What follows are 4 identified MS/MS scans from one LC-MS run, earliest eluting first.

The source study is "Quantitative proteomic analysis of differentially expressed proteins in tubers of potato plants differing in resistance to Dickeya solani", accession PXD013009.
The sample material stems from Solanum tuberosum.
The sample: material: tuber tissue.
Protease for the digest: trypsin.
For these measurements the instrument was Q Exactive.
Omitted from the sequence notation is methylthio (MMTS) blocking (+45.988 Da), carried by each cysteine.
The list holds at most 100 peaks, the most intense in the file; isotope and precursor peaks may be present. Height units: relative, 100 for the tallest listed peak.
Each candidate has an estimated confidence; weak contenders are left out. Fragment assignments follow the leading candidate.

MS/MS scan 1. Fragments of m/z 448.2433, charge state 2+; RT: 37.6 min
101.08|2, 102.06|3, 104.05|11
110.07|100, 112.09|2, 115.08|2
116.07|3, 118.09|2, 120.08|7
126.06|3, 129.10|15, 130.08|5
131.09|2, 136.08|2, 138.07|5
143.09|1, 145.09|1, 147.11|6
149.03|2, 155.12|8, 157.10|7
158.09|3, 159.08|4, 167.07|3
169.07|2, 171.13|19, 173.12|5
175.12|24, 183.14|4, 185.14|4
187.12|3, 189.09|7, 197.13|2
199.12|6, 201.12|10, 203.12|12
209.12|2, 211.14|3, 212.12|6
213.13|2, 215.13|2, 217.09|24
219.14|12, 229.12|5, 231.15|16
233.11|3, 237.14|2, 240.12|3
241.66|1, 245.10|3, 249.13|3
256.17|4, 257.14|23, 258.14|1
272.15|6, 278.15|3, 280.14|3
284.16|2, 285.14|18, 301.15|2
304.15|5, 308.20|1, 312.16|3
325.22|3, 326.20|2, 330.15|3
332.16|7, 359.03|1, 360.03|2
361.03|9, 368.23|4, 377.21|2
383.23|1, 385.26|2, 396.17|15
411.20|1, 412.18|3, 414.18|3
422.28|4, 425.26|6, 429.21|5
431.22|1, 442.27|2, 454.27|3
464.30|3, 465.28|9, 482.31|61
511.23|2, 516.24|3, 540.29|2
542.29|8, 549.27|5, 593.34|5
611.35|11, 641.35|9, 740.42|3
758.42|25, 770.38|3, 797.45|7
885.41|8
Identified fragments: y1 +R at 175.12, y3 +PL at 385.26, y4 +P at 482.31, y4 2+ at 241.66, y5 +E at 611.35, y6 +F at 758.42, b2 +HF at 285.14, b3 +E at 414.18, b4 +P at 511.23, y1-NH3 at 158.09, y3-NH3 at 368.23, y4-H2O at 464.30, y4-NH3 at 465.28, y5-H2O at 593.34, b3-H2O at 396.17, a2 at 257.14, internal PL at 211.14, internal PPL at 308.20, Imm-E at 102.06, Imm-H at 110.07, Imm-F at 120.08, a2 isotope at 258.14
Best match: HFEPPLR, probability 0.98
PTMs: none; Theoretical neutral mass: 894.4712 Da; Matched intensity: 46%; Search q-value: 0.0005; Taxon: Solanum tuberosum; Residues whose order the peaks leave open: P5-L6

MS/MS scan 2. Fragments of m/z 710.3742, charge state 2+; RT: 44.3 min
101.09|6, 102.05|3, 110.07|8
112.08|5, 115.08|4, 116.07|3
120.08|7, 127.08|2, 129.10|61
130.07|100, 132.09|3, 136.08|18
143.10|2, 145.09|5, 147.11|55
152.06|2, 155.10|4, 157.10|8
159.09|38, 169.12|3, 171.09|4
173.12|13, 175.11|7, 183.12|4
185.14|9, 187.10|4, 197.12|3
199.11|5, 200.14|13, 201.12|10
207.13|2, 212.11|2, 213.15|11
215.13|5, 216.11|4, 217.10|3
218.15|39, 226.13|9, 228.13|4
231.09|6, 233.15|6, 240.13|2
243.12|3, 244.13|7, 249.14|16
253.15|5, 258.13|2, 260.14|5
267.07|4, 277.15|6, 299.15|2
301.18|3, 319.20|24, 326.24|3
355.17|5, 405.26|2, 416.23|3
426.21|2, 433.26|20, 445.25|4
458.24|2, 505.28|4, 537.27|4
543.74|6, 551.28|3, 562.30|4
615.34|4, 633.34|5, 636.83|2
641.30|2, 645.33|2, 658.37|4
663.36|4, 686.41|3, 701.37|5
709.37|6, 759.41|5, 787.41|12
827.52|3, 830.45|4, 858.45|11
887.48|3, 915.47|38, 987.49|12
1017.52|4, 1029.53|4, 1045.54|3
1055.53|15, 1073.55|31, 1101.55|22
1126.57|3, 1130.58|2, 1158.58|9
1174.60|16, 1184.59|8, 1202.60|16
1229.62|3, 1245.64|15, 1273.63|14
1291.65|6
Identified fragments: y1 +K at 147.11, y2 +A at 218.15, y3 +T at 319.20, y4 +W at 505.28, y5 +G at 562.30, y6 +A at 633.34, y9 +PQE at 987.49, b3 +YLR at 433.26, b5 +PQ at 658.37, b6 +E at 787.41, b7 +A at 858.45, b8 +G at 915.47, b8 2+ at 458.24, b9 +W at 1101.55, b9 2+ at 551.28, b10 +T at 1202.60, b11 +A at 1273.63, y1-H2O at 129.10, y10-NH3 at 1126.57, b3-NH3 at 416.23, b10-H2O at 1184.59, a3 at 405.26, a6 at 759.41, a7 at 830.45, a8 at 887.48, a9 at 1073.55, a10 at 1174.60, a11 at 1245.64, precursor-H2O 2+ at 701.37, Imm-Y at 136.08, Imm-W at 159.09
Best match: YLRPQEAGWTAK, probability 0.99
PTMs: none; Theoretical neutral mass: 1418.7306 Da; Matched intensity: 53%; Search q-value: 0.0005; Residues whose order the peaks leave open: Y1-R3, P4-Q5

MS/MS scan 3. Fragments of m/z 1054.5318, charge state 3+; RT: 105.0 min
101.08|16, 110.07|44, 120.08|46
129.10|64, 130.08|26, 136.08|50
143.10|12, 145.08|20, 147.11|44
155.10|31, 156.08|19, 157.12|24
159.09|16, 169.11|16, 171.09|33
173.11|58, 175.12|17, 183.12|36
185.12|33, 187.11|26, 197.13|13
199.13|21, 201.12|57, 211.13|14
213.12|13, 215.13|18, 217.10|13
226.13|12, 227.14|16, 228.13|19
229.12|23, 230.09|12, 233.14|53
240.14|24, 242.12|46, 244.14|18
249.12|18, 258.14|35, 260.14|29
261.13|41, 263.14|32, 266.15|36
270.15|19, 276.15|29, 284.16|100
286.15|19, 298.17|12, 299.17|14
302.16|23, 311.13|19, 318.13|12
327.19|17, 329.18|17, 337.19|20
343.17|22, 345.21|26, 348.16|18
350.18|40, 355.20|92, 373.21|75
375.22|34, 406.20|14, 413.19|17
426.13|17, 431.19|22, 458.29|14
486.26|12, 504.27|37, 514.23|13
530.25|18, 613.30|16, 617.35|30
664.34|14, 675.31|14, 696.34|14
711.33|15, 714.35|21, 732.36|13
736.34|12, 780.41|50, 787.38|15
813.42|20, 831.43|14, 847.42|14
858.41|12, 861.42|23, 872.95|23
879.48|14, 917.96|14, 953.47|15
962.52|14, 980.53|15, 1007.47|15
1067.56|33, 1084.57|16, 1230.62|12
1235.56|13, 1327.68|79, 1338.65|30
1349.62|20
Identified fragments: y1 +K at 147.11, y2 +E at 276.15, y3 +V at 375.22, y4 +E at 504.27, y5 +L at 617.35, y6 +Y at 780.41, y7 +V at 879.48, y8 +T at 980.53, y9 +S at 1067.56, y10 +Y at 1230.62, y11 +P at 1327.68, y11 2+ at 664.34, y23 2+ at 1338.65, b2 +LS at 201.12, b4 +TA at 373.21, b11 at 1084.57, b16 2+ at 861.42, b17 2+ +L at 917.96, y4-H2O at 486.26, y8-H2O at 962.52, b3-H2O at 284.16, b4-H2O at 355.20, b14-H2O 2+ at 714.35, a4 at 345.21, internal PYS at 348.16, internal YLE at 406.20, internal PYSTVY at 711.33, Imm-H at 110.07, Imm-F at 120.08, Imm-Y at 136.08
Best match: LSTAINDLANAHHSEFLPYSTVYLEVEK, probability 0.99
PTMs: none; Theoretical neutral mass: 3160.5717 Da; Matched intensity: 41%; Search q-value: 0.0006; Residues whose order the peaks leave open: L1-S2, T3-A4, N6-A11, H12-F16

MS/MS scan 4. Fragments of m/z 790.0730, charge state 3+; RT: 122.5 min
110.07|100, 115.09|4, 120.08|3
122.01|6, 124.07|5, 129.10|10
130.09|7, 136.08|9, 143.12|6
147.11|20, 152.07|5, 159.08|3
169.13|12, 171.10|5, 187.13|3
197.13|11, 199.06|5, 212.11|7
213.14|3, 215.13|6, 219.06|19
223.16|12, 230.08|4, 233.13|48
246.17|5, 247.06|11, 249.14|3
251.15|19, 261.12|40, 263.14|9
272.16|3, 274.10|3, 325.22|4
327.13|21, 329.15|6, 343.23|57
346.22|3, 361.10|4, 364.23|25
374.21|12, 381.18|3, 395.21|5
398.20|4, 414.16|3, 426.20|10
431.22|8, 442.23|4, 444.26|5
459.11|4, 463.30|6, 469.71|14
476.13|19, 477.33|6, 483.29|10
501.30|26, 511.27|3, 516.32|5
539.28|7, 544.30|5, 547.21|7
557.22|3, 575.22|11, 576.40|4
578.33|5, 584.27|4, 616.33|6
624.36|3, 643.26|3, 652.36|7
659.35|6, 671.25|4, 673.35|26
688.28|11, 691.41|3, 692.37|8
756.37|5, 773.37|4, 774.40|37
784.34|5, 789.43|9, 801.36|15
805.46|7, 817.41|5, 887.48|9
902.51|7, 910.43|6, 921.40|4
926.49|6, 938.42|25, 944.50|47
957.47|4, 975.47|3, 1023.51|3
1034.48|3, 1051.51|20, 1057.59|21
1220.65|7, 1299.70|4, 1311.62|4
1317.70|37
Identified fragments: y1 +K at 147.11, y3 +PV at 343.23, y5 +GT at 501.30, y6 +D at 616.33, y7 +G at 673.35, y8 +T at 774.40, y9 +L at 887.48, y10 +G at 944.50, y11 +L at 1057.59, y12 +Y at 1220.65, y13 +P at 1317.70, b2 +CP at 247.06, b3 +N at 361.10, b6 +DVL at 688.28, b7 +L at 801.36, b8 +H at 938.42, b8 2+ at 469.71, b9 +I at 1051.51, b11 +PY at 1311.62, y1-H2O at 129.10, y1-NH3 at 130.09, y10-H2O at 926.49, y13-H2O at 1299.70, b6-NH3 at 671.25, b7-NH3 at 784.34, b8-NH3 at 921.40, b9-NH3 at 1034.48, a1 at 122.01, a2 at 219.06, a7 at 773.37, a8 at 910.43, a9 at 1023.51, internal LH-CO at 223.16, internal PY-CO at 233.13, internal LH at 251.15, internal PY at 261.12, internal GLT at 272.16, internal TGD at 274.10, internal LLH at 364.23, internal IPY at 374.21, internal PNDV at 426.20, internal NDVL at 442.23, internal VLLH at 463.30, internal HIPY at 511.27, internal PNDVL at 539.28, internal PNDVLL at 652.36, Imm-H at 110.07, Imm-Y at 136.08
Best match: CPNDVLLHIPYLGLTGDGTPVK, probability 0.99
PTMs: only the fixed ones; Theoretical neutral mass: 2367.1967 Da; Matched intensity: 72%; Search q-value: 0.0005; Residues whose order the peaks leave open: C1-P2, D4-L6, G18-T19, P20-V21